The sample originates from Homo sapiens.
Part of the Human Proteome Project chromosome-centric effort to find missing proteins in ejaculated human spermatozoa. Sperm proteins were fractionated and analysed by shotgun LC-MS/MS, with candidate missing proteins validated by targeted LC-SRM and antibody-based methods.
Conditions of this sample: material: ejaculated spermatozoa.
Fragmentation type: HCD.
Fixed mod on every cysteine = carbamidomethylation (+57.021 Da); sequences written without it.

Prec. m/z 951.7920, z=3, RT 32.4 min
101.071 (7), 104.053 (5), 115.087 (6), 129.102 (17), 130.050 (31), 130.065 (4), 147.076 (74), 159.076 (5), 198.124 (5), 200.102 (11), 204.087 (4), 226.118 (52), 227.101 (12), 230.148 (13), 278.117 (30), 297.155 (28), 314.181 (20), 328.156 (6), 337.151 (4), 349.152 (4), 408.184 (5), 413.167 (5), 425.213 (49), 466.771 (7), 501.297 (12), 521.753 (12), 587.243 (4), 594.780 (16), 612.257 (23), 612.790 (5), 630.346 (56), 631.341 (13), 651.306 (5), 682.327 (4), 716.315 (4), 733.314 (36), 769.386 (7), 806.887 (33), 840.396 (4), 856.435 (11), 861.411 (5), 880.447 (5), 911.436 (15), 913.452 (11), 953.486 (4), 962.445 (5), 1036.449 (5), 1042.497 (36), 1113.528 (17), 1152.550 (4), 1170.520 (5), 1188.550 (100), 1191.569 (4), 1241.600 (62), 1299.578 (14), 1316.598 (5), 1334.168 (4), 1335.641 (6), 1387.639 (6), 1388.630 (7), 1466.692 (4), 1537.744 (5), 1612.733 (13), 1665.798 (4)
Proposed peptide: SATKLEPEGEAQPQAQPETKPEGTAMQ (0.99)
Mods: none
Molecular formula: C119H193N33O46S
Calculated monoisotopic mass: 2852.3498 Da
Intensity explained: 85%
Cleavages seen: 17 of 26
Fragment annotation:
y11	1188.55
y1	147.08
b12	1241.60
b6	630.35
int QP	226.12
int AQPQ	425.21
b10	1042.50
y7	733.31
y15^2+	806.89
y1-NH3	130.05
y2	278.12
int AQP	297.16
int PEGEAQ	612.26
b11	1113.53
y11^2+	594.78
y12-NH3	1299.58
y15	1612.73
int TK	230.15
b10^2+	521.75
int EP	227.10
b5	501.30
int AQ	200.10
b8	856.44
b9	913.45
b15^2+	769.39
imm. Q	101.07
y13	1387.64
y8	861.41
y9	962.45
imm. M	104.05
b15	1537.74
b2	159.08
int QP-CO	198.12
y12	1316.60
y11-H2O	1170.52
int PQAQPE	651.31
int EPEG	413.17
b12-NH3^2+	612.79
b14	1466.69
int PEGTAM	587.24
y3	349.15
b16	1665.80